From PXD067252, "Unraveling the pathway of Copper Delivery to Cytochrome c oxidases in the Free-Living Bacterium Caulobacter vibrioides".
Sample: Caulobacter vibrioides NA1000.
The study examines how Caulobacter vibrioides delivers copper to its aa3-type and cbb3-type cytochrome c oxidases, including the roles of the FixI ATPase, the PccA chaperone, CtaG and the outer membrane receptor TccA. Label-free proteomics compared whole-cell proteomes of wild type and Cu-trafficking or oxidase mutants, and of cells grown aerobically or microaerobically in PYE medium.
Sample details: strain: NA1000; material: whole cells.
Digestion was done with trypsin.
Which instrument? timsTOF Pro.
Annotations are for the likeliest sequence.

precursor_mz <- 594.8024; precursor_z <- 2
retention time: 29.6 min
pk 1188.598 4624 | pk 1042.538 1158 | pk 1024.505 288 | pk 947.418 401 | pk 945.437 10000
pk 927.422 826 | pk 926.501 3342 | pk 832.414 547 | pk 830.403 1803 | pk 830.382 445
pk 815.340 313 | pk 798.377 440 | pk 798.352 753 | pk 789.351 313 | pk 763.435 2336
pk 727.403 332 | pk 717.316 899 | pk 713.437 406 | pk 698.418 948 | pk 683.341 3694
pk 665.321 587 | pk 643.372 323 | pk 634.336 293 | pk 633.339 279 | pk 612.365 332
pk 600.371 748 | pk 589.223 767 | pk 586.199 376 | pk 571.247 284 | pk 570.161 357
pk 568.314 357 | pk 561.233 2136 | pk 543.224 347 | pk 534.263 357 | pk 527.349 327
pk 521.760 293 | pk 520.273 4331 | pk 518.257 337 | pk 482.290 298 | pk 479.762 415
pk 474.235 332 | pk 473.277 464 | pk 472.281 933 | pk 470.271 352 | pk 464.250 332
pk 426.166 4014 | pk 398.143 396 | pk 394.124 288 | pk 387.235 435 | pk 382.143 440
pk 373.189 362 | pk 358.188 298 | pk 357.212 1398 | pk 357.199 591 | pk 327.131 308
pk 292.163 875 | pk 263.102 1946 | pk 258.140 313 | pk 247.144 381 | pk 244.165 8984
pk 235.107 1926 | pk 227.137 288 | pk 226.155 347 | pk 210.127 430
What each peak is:
244.165 y2
472.281 y4
600.371 y5
763.435 y6
926.501 y7
263.102 b2
426.166 b3
589.223 b4
717.316 b5
830.403 b6
945.437 b7
226.155 y2-H2O
227.137 y2-NH3
1024.505 y8-NH3
927.422 b7-H2O
235.107 a2
561.233 a4
1188.598 precursor
292.163 int YK
327.131 int YY
357.212 int KLD
520.273 int YKLD
568.314 int YYKL
First choice: FDYYKLDPK (confidence 99%)
Monoisotopic mass: 1187.5863 Da | Matched intensity: 72% | Cleavages seen: 6 of 8 | From protein: TonB-dependent outer membrane channel HutA (hutA, A0A0H3CA06) | Position in protein: 444-452 | Protein's organism: Caulobacter vibrioides | Stretches of unproven order: F1-D2, P8-K9